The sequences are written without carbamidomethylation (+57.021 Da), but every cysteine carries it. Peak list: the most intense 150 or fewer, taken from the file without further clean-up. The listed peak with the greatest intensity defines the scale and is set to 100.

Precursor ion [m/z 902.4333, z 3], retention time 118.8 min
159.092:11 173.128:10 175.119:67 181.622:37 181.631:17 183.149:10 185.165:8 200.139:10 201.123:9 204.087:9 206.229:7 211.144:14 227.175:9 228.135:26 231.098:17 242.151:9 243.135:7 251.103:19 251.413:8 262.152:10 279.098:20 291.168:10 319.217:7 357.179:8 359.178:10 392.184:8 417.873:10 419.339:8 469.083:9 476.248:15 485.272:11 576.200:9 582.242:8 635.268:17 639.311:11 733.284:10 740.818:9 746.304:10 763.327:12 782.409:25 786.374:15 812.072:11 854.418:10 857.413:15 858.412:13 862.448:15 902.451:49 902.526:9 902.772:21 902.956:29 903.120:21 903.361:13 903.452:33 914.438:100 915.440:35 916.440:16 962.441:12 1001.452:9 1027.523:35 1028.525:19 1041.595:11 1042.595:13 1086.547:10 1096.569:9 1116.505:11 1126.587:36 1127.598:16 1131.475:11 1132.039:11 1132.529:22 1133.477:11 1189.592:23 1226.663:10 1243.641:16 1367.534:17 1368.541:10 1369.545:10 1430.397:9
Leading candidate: DYLNEGAMADTADLVVLGAFYGQGSK
Est. probability: 99%
Formula: C119H181N29O41S
Monoisotopic mass: 2704.2690 Da
Explained intensity: 37%
Cleavages seen: 13 of 25
From protein: DNA ligase (Lig3, G3GTU1)
Measured neutral mass: 2704.278 Da
Order taken from the database: D1-Y2, N4-E5, G6-A7, M8-D13, L14-V15, G22-Q23, G24-K26
Peaks accounted for: 242.151 (internal-LGA) | 251.103 (a2) | 279.098 (b2) | 291.168 (y3) | 357.179 (internal-LNE) | 392.184 (b3) | 476.248 (y5) | 635.268 (b5) | 639.311 (y6) | 746.304 (b7-NH3) | 763.327 (b7) | 786.374 (y7) | 857.413 (y8) | 858.412 (y8 M+1) | 914.438 (y9) | 915.440 (y9 M+1) | 916.440 (y9 M+2) | 1027.523 (y10) | 1028.525 (y10 M+1) | 1126.587 (y11) | 1127.598 (y11 M+1) | 1367.534 (b13) | 1368.541 (b13 M+1) | 1369.545 (b13 M+2)

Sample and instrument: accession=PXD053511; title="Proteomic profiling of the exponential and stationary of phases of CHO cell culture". The sample under study is from Cricetulus griseus. Protein digestion was performed with trypsin. Which instrument and fragmentation? Orbitrap Eclipse and HCD.